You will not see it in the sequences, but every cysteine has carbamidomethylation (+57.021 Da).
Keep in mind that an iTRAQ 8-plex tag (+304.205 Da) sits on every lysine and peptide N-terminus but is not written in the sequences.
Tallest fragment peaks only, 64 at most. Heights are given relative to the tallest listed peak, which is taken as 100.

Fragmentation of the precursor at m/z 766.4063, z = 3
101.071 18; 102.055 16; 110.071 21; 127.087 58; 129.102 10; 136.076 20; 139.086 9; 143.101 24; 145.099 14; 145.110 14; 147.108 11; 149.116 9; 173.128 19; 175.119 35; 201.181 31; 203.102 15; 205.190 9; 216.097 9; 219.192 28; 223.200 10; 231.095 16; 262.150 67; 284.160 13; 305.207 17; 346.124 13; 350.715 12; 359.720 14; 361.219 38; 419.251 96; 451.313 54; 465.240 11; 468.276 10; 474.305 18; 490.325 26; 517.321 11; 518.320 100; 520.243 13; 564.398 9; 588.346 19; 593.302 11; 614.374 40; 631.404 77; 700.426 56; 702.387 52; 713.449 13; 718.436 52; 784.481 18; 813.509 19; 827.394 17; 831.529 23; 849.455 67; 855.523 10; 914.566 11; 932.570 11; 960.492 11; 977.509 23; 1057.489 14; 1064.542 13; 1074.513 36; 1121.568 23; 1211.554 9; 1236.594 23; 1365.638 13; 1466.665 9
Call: NVLSLTEDGSQFNNLVSR, high
Modified residues: only the fixed ones; Calculated mass: 2296.1966 Da; Precursor mass error: +0.2 ppm; Matched intensity: 63%; Organism: Ctenopharyngodon idella; Residues the ladder does not order: none
Fragment matches: 101.071 imm Q, 102.055 imm E, 175.119 y1+, 203.102 int TE-CO, 216.097 int SQ, 231.095 int TE, 262.150 y2+, 346.124 int TED, 361.219 y3+, 419.251 b1+, 474.305 y4+, 490.325 a2+, 518.320 b2+, 588.346 y5+, 614.374 b3-NH3+, 631.404 b3+, 700.426 b4-H2O+, 702.387 y6+, 718.436 b4+, 813.509 b5-H2O+, 831.529 b5+, 849.455 y7+, 914.566 b6-H2O+, 932.570 b6+, 960.492 y8-NH3+, 977.509 y8+, 1064.542 y9+, 1121.568 y10+, 1236.594 y11+, 1365.638 y12+, 1466.665 y13+

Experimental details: Digestion of the proteins employed trypsin. The instrument in this experiment was Q Exactive.